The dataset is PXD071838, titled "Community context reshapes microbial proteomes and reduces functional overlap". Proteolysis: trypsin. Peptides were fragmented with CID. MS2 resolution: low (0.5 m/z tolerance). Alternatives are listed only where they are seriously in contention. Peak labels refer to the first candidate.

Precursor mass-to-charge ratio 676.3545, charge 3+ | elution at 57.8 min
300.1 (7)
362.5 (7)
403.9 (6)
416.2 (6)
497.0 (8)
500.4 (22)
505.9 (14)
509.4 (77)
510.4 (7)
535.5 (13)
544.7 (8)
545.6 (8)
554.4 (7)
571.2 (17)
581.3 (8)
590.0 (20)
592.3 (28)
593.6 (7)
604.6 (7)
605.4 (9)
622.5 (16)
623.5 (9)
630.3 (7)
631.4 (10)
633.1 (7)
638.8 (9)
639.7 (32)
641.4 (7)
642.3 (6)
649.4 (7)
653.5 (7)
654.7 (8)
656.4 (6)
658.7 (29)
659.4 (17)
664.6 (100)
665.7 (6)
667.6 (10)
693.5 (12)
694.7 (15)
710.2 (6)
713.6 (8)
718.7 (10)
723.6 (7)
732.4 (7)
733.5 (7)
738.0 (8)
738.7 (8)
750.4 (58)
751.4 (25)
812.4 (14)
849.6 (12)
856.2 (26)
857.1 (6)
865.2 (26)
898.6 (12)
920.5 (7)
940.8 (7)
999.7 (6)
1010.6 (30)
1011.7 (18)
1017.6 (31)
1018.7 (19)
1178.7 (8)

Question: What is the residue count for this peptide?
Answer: 20 residues in total.

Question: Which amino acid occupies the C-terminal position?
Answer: The residue is lysine (K).

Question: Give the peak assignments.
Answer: 535.5 [y4], 592.3 [y5 +G], 693.5 [y6 +T], 750.4 [y7 +G], 849.6 [y8 +V], 920.5 [y9 +A], 1017.6 [y10 +P], 544.7 [y11++ +A], 865.2 [y17++], 622.5 [b6], 723.6 [b7 +T], 1010.6 [b10 +TDA], 505.9 [b10++], 554.4 [b11++ +P], 1178.7 [b12 +A], 590.0 [b12++], 639.7 [b13++ +V], 718.7 [b15++ +GT], 812.4 [b17++ +GM], 732.4 [y7-H2O], 500.4 [y10-H2O++], 694.7 [y14-H2O++], 856.2 [y17-H2O++], 605.4 [b6-NH3], 497.0 [b10-H2O++], 738.0 [b16-H2O++], 509.4 [b5 or y10++], 623.5 [b6 M+1], 751.4 [y7 M+1], 1011.7 [b10 M+1], 1018.7 [y10 M+1]

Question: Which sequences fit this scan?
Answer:
1) QAVPLLTTDAPAVGTGMEQK (99%)